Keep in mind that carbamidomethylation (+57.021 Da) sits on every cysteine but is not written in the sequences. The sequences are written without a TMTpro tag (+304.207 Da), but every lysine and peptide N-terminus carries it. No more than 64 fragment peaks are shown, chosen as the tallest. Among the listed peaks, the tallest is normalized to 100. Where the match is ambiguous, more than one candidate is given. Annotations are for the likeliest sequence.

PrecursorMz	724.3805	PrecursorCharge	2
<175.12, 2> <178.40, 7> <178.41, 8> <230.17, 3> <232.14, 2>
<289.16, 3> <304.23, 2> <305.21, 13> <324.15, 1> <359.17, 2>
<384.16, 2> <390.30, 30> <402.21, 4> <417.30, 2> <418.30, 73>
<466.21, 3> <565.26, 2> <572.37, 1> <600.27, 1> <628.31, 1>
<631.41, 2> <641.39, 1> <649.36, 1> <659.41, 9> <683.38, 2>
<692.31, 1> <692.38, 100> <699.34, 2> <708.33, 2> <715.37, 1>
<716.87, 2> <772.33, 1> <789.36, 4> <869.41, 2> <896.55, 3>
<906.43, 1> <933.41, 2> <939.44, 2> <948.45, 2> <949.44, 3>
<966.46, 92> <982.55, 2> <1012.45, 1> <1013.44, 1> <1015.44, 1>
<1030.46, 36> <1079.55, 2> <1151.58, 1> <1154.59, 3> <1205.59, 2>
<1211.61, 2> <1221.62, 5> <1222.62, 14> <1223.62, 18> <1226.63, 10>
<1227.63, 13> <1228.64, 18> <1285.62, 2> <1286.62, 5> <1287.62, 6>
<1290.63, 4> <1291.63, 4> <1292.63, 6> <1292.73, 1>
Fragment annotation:
precursor-CH4SO 2+	692.38
y10-CH4SO	966.46
b1	418.30
y10	1030.46
a1	390.30
tag ion	305.21
b4	659.41
y4-CH4SO	402.21
y7	789.36
y4	466.21
a4	631.41
y1	175.12
b7	982.55
y2	232.14
internal PGSPPE	565.26
y9-CH4SO	869.41
y9	933.41
b3	572.37
internal PPE	324.15
b4-H2O	641.39
precursor-H2O 2+	715.37
y10-H2O	1012.45
y10-NH3	1013.44
y7-NH3	772.33
y6-CH4SO	628.31
y6	692.31
Best candidate: IPGSPPESM[Oxidation]GR (prob. 99%)
PTMs: oxidation on M9
Elemental formula: C55[13C]7H103N15[15N]2O20S
Monoisotopic mass: 1446.7462 Da
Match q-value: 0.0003
Source protein: Rab GDP dissociation inhibitor beta (GDI2, P50395)
Protein positions: 58-68
Protein's organism: Homo sapiens
Residues whose order the peaks leave open: P6-E7, S8-M9

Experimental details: This one is from Homo sapiens. Protease for the digest: trypsin. Recorded with HCD fragmentation (instrument: Orbitrap Fusion Lumos).